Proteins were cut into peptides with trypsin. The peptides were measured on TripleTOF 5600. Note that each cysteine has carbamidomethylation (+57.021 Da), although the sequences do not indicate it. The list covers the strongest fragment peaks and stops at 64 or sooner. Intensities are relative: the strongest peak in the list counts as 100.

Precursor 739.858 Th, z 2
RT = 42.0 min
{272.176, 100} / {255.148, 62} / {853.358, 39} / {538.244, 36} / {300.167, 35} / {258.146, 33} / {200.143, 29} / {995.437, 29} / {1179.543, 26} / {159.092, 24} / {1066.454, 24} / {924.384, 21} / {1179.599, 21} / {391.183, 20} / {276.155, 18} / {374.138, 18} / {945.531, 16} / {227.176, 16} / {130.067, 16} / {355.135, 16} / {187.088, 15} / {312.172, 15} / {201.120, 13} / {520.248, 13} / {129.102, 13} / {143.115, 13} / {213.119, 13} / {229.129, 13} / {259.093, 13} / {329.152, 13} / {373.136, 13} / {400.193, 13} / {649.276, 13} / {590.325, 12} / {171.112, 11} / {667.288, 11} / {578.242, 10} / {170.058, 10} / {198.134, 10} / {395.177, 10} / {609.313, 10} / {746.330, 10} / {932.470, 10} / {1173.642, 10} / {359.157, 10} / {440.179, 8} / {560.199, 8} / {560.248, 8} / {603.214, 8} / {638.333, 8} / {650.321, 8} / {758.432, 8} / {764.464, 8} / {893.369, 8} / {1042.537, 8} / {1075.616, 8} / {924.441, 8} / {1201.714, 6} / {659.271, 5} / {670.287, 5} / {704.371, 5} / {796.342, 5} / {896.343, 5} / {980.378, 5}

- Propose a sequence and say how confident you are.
  WLLAAAGEEFDEK
Confidence: very high
Alternative assignments: none found

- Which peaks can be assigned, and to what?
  {"a2": 272.176, "y7": 853.358, "y4": 538.244, "b2": 300.167, "y2-18": 258.146, "y9": 995.437, "y11": 1179.543, "Imm-W": 159.092, "y10": 1066.454, "y8": 924.384, "y3": 391.183, "y2": 276.155, "y4-18": 520.248, "y1-18": 129.102, "internal EE": 259.093, "y5-18": 649.276, "y5": 667.288, "y6": 796.342}

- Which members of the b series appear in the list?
  b2.